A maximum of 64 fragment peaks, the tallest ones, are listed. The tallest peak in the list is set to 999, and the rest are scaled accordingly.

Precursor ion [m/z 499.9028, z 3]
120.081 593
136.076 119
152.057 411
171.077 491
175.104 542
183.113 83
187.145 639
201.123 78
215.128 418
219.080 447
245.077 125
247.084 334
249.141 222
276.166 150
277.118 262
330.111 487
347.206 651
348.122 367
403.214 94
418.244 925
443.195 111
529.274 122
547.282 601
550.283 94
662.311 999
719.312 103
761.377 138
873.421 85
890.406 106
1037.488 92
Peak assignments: y2 +TR = 276.166, y3 +A = 347.206, y4 +A = 418.244, y5 +E = 547.282, y6 +D = 662.311, y7 +V = 761.377, y9 +FE = 1037.488, b3 +DMT = 348.122, y5-18 = 529.274, b3-18 = 330.111, b4-18 = 443.195, b6-18 = 719.312, a2 = 219.080, internal DE = 245.077, internal FE = 277.118, immonium F = 120.081
Leading candidate: DMTLFEVDEAATR
Match confidence: 99%
Not ruled out: -
Modifications: none
Molecular formula: C63H100N16O24S
Cleavages seen: 8 of 12
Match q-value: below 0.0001
Protein: Cell division protein FtsZ (ftsZ, Q57C84)
Residues: 273-285
Stretches of unproven order: D1-T3, F5-E6, T12-R13

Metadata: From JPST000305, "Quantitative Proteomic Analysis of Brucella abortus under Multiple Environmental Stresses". The sample was taken from Brucella abortus. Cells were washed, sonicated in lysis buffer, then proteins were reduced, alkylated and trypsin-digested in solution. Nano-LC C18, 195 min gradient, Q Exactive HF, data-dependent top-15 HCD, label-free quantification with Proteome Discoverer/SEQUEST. Conditions of this sample: strain: 104-M; material: cells. Digestion was done with trypsin.